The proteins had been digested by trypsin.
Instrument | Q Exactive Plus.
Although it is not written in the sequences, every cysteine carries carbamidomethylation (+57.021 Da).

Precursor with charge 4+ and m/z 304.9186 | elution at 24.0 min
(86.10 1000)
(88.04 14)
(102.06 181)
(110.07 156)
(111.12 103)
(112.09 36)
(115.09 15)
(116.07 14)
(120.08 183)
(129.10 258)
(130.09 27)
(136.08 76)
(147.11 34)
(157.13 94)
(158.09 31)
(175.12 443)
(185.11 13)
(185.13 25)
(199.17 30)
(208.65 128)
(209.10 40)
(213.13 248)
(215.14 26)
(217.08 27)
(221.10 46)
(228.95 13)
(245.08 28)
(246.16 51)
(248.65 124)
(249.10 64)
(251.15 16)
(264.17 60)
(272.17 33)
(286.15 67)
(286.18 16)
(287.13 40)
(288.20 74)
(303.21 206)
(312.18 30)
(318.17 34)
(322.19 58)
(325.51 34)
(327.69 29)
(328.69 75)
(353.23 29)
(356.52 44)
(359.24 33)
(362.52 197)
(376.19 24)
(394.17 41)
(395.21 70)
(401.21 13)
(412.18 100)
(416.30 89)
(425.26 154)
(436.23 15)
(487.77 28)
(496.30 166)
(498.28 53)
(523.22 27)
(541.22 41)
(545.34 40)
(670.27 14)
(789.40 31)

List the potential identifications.
IEGKDEEIKR
Match confidence: 0.99

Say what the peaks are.
immonium L/I = 86.10 | immonium D = 88.04 | immonium E = 102.06 | immonium R-NH3 = 112.09 | y1-NH3 = 158.09 | y1 = 175.12 | y3^2 = 208.65 | a2 = 215.14 | int DE-CO = 217.08 | int DE = 245.08 | y4-H2O^2 = 264.17 | y2-NH3 = 286.18 | y2 = 303.21 | y8^3 = 325.51 | y5-H2O^2 = 328.69 | y6^2 = 395.21 | y3 = 416.30 | y8^2 = 487.77 | y4 = 545.34 | y6 = 789.40

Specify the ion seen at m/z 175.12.
The peak at m/z 175.12 comes from y1, that is, the last residue (R), charge 1+.

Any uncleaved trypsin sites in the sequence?
Missed sites: 2, after K4 and K9.

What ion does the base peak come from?
m/z 86.10 is immonium L/I: the immonium ion of leucine or isoleucine.